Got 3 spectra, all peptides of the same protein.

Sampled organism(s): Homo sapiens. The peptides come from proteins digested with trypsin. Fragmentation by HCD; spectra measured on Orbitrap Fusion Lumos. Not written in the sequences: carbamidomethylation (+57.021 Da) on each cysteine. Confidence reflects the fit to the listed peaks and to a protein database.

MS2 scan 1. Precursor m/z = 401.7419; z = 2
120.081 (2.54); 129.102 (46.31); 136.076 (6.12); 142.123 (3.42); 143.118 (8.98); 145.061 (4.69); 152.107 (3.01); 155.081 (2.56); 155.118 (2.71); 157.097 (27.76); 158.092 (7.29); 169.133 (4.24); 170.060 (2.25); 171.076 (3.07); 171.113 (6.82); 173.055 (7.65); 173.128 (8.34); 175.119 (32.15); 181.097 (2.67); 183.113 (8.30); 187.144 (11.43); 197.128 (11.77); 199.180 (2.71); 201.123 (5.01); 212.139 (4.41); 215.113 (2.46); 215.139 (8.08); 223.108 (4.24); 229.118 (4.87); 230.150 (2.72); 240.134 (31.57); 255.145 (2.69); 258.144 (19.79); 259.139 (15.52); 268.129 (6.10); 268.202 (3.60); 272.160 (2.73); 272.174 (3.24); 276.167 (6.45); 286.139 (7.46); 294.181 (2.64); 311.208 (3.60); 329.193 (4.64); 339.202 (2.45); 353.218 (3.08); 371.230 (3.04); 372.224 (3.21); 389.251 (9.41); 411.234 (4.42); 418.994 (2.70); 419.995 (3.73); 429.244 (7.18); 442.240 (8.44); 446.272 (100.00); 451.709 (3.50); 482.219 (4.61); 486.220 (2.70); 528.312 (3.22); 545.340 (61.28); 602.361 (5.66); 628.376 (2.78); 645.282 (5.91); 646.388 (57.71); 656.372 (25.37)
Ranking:
  (carb)-LTVGLTR: 90%
Labelled peaks:
120.081 (2.54) = unassigned; 129.102 (46.31) = a1+; 136.076 (6.12) = unassigned; 142.123 (3.42) = unassigned; 143.118 (8.98) = int(GL-CO); 145.061 (4.69) = unassigned; 152.107 (3.01) = unassigned; 155.081 (2.56) = unassigned; 155.118 (2.71) = unassigned; 157.097 (27.76) = b1+; 158.092 (7.29) = y1-NH3+; 169.133 (4.24) = unassigned; 170.060 (2.25) = unassigned; 171.076 (3.07) = unassigned; 171.113 (6.82) = int(GL); 173.055 (7.65) = unassigned; 173.128 (8.34) = int(TV-CO); 175.119 (32.15) = y1+; 181.097 (2.67) = unassigned; 183.113 (8.30) = int(TV-H2O); 187.144 (11.43) = int(LT-CO); 197.128 (11.77) = int(LT-H2O); 199.180 (2.71) = unassigned; 201.123 (5.01) = int(TV); 212.139 (4.41) = unassigned; 215.113 (2.46) = unassigned; 215.139 (8.08) = int(LT); 223.108 (4.24) = unassigned; 229.118 (4.87) = unassigned; 230.150 (2.72) = a2+; 240.134 (31.57) = b2-H2O+; 255.145 (2.69) = unassigned; 258.144 (19.79) = b2+; 259.139 (15.52) = y2-NH3+; 268.129 (6.10) = unassigned; 268.202 (3.60) = unassigned; 272.160 (2.73) = int(GLT); 272.174 (3.24) = unassigned; 276.167 (6.45) = y2+; 286.139 (7.46) = unassigned; 294.181 (2.64) = unassigned; 311.208 (3.60) = unassigned; 329.193 (4.64) = unassigned; 339.202 (2.45) = b3-H2O+; 353.218 (3.08) = unassigned; 371.230 (3.04) = int(TVGL); 372.224 (3.21) = y3-NH3+; 389.251 (9.41) = y3+; 411.234 (4.42) = unassigned; 418.994 (2.70) = unassigned; 419.995 (3.73) = unassigned; 429.244 (7.18) = y4-NH3+; 442.240 (8.44) = unassigned; 446.272 (100.00) = y4+; 451.709 (3.50) = unassigned; 482.219 (4.61) = unassigned; 486.220 (2.70) = unassigned; 528.312 (3.22) = y5-NH3+; 545.340 (61.28) = y5+; 602.361 (5.66) = unassigned; 628.376 (2.78) = unassigned; 645.282 (5.91) = unassigned; 646.388 (57.71) = y6+; 656.372 (25.37) = unassigned

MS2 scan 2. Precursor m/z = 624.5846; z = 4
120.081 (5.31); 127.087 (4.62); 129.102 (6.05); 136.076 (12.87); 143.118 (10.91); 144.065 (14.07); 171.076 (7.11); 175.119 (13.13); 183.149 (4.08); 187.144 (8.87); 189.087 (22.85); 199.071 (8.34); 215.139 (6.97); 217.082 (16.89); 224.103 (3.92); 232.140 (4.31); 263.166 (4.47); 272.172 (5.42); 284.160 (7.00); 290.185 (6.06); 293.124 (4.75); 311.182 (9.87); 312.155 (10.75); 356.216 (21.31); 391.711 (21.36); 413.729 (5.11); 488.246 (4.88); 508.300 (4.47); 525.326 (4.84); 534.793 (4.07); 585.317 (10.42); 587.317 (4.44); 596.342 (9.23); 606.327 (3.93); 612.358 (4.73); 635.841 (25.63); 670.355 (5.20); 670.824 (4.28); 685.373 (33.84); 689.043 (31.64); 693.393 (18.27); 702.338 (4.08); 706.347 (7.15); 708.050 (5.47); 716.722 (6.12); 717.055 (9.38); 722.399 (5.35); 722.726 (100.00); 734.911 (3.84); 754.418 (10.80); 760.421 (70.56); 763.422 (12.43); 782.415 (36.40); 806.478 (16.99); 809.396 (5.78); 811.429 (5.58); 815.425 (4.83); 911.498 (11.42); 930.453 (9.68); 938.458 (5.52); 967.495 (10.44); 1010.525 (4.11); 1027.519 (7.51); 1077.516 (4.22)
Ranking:
  DTLTSRPAQGVVTTLEN(deam)VSPPRR: 98%
Labelled peaks:
120.081 (5.31) = unassigned; 127.087 (4.62) = unassigned; 129.102 (6.05) = unassigned; 136.076 (12.87) = unassigned; 143.118 (10.91) = unassigned; 144.065 (14.07) = unassigned; 171.076 (7.11) = unassigned; 175.119 (13.13) = y1+; 183.149 (4.08) = unassigned; 187.144 (8.87) = int(TL-CO); 189.087 (22.85) = a2+; 199.071 (8.34) = b2-H2O+; 215.139 (6.97) = int(TL); 217.082 (16.89) = b2+; 224.103 (3.92) = unassigned; 232.140 (4.31) = unassigned; 263.166 (4.47) = y4++; 272.172 (5.42) = unassigned; 284.160 (7.00) = int(VSP); 290.185 (6.06) = unassigned; 293.124 (4.75) = unassigned; 311.182 (9.87) = unassigned; 312.155 (10.75) = b3-H2O+; 356.216 (21.31) = y6++; 391.711 (21.36) = unassigned; 413.729 (5.11) = y7++; 488.246 (4.88) = unassigned; 508.300 (4.47) = y4-NH3+; 525.326 (4.84) = y4+; 534.793 (4.07) = y9++; 585.317 (10.42) = y10++; 587.317 (4.44) = unassigned; 596.342 (9.23) = unassigned; 606.327 (3.93) = unassigned; 612.358 (4.73) = y5+; 635.841 (25.63) = y11++; 670.355 (5.20) = unassigned; 670.824 (4.28) = unassigned; 685.373 (33.84) = y12++; 689.043 (31.64) = y19+++; 693.393 (18.27) = unassigned; 702.338 (4.08) = unassigned; 706.347 (7.15) = unassigned; 708.050 (5.47) = unassigned; 716.722 (6.12) = unassigned; 717.055 (9.38) = unassigned; 722.399 (5.35) = unassigned; 722.726 (100.00) = y20+++; 734.911 (3.84) = y13++; 754.418 (10.80) = y14-H2O++; 760.421 (70.56) = y21+++; 763.422 (12.43) = y14++; 782.415 (36.40) = unassigned; 806.478 (16.99) = unassigned; 809.396 (5.78) = unassigned; 811.429 (5.58) = unassigned; 815.425 (4.83) = unassigned; 911.498 (11.42) = y17++; 930.453 (9.68) = unassigned; 938.458 (5.52) = unassigned; 967.495 (10.44) = unassigned; 1010.525 (4.11) = unassigned; 1027.519 (7.51) = b10+; 1077.516 (4.22) = unassigned

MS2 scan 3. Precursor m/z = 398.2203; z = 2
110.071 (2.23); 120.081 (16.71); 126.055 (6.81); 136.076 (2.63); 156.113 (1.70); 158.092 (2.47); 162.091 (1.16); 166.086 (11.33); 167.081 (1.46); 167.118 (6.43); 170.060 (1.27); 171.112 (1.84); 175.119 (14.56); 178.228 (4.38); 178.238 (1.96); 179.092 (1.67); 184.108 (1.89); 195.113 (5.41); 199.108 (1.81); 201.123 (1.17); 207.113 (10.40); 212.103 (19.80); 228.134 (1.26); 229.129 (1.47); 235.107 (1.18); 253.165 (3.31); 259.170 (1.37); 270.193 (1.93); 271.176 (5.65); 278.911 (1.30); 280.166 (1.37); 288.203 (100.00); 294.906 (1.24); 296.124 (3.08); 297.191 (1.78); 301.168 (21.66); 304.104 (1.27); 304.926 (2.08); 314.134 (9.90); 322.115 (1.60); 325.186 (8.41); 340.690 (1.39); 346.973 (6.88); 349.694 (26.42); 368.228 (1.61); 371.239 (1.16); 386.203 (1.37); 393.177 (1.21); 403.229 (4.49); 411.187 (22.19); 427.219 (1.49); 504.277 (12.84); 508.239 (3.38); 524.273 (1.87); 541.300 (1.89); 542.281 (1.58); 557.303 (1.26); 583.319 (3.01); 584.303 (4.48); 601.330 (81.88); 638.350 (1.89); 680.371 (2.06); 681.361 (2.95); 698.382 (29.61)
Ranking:
  PPPTDLR: 99%
Labelled peaks:
110.071 (2.23) = unassigned; 120.081 (16.71) = unassigned; 126.055 (6.81) = unassigned; 136.076 (2.63) = unassigned; 156.113 (1.70) = unassigned; 158.092 (2.47) = y1-NH3+; 162.091 (1.16) = unassigned; 166.086 (11.33) = unassigned; 167.081 (1.46) = unassigned; 167.118 (6.43) = a2+; 170.060 (1.27) = unassigned; 171.112 (1.84) = int(PT-CO); 175.119 (14.56) = y1+; 178.228 (4.38) = unassigned; 178.238 (1.96) = unassigned; 179.092 (1.67) = unassigned; 184.108 (1.89) = unassigned; 195.113 (5.41) = b2+; 199.108 (1.81) = int(PT); 201.123 (1.17) = unassigned; 207.113 (10.40) = unassigned; 212.103 (19.80) = unassigned; 228.134 (1.26) = unassigned; 229.129 (1.47) = unassigned; 235.107 (1.18) = unassigned; 253.165 (3.31) = unassigned; 259.170 (1.37) = unassigned; 270.193 (1.93) = y2-H2O+; 271.176 (5.65) = y2-NH3+; 278.911 (1.30) = unassigned; 280.166 (1.37) = unassigned; 288.203 (100.00) = y2+; 294.906 (1.24) = unassigned; 296.124 (3.08) = int(PTD-H2O); 297.191 (1.78) = unassigned; 301.168 (21.66) = y5++; 304.104 (1.27) = unassigned; 304.926 (2.08) = unassigned; 314.134 (9.90) = int(PTD); 322.115 (1.60) = unassigned; 325.186 (8.41) = unassigned; 340.690 (1.39) = y6-H2O++; 346.973 (6.88) = unassigned; 349.694 (26.42) = y6++; 368.228 (1.61) = unassigned; 371.239 (1.16) = unassigned; 386.203 (1.37) = y3-NH3+; 393.177 (1.21) = unassigned; 403.229 (4.49) = y3+; 411.187 (22.19) = int(PPTD); 427.219 (1.49) = int(PTDL); 504.277 (12.84) = y4+; 508.239 (3.38) = b5+; 524.273 (1.87) = int(PPTDL); 541.300 (1.89) = unassigned; 542.281 (1.58) = unassigned; 557.303 (1.26) = unassigned; 583.319 (3.01) = y5-H2O+; 584.303 (4.48) = y5-NH3+; 601.330 (81.88) = y5+; 638.350 (1.89) = unassigned; 680.371 (2.06) = y6-H2O+; 681.361 (2.95) = y6-NH3+; 698.382 (29.61) = y6+

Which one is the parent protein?
Fibronectin (FN1, P02751).